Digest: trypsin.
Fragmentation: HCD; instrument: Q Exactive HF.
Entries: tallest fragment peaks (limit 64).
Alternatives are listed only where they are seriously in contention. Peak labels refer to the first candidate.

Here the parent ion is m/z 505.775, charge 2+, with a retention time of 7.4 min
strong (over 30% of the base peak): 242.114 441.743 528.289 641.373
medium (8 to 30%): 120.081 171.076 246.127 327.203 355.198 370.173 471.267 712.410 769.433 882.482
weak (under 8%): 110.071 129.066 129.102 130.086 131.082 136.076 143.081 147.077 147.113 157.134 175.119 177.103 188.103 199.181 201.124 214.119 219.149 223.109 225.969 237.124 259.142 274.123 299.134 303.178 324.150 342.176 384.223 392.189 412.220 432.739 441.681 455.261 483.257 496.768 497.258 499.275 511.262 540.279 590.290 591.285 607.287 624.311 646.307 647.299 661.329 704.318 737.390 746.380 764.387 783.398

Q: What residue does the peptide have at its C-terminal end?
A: The residue is arginine (R).

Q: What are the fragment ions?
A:
129.066  b2+
143.081  internal P(+15.99)G-CO
171.076  internal P(+15.99)G
175.119  y1+
214.119  a3+
242.114  b3+
299.134  b4+
303.178  y3+
342.176  a5+
355.198  internal P(+15.99)GAI
370.173  b5+
412.220  internal P(+15.99)GAIG
441.743  y10++
455.261  a6+
471.267  y5+
483.257  b6+
496.768  precursor-H2O++
497.258  precursor-NH3++
511.262  y6-NH3+
528.289  y6+
540.279  b7+
641.373  y7+
712.410  y8+
769.433  y9+
882.482  y10+

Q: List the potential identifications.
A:
1) GAP(+15.99)GAIGPAGAR (confidence 0.90)

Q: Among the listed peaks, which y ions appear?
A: y1, y3, y5, y6, y7, y8, y9 and y10.

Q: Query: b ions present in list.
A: b2, b3, b4, b5, b6 and b7.

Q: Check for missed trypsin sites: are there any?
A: The peptide contains none.